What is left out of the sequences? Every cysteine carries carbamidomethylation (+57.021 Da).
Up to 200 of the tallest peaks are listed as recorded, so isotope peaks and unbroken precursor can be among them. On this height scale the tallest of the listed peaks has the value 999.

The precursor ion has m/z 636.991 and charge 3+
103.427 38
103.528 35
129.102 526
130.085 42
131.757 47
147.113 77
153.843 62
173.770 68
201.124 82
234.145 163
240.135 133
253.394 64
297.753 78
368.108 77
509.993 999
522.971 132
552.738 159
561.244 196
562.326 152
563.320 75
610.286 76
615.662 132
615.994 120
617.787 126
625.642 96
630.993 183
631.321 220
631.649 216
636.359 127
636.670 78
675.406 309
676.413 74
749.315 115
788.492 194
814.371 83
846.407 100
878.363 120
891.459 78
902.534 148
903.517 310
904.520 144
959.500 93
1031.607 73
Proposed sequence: KEM[+15.9949]TNEEKN[+0.9840]IITNLSK, 95%
Elemental formula: C79H137N21O31S
Calculated monoisotopic mass: 1907.9510 Da
Share of listed intensity explained: 53%
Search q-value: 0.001
Protein: DNA topoisomerase 1 (TOP1, P11387)
Location: 284-299
Precursor neutral mass: 1907.951 Da
Residues whose order the peaks leave open: K1-E6, T12-L14
Ion assignments: y1-H2O (129.102), y8 (903.517), y6 (675.406), b9++ (561.244), y7 (788.492), p-H2O+++ (630.993), y2 (234.145), b9-NH3++ (552.738), y5 (562.326), y8 isotope (904.520), b2-H2O (240.135), p-CH4SO+++ (615.662), b10++ (617.787), p-CH4SO+++ isotope (615.994), b7 (878.363), b6 (749.315), internal-LS (201.124), y1 (147.113), y6 isotope (676.413), y9 (1031.607), y1-NH3 (130.085)

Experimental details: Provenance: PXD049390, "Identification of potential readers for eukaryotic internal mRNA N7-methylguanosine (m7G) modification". The biological material was derived from Homo sapiens. Protease for the digest: trypsin. Instrument = Orbitrap Fusion Lumos.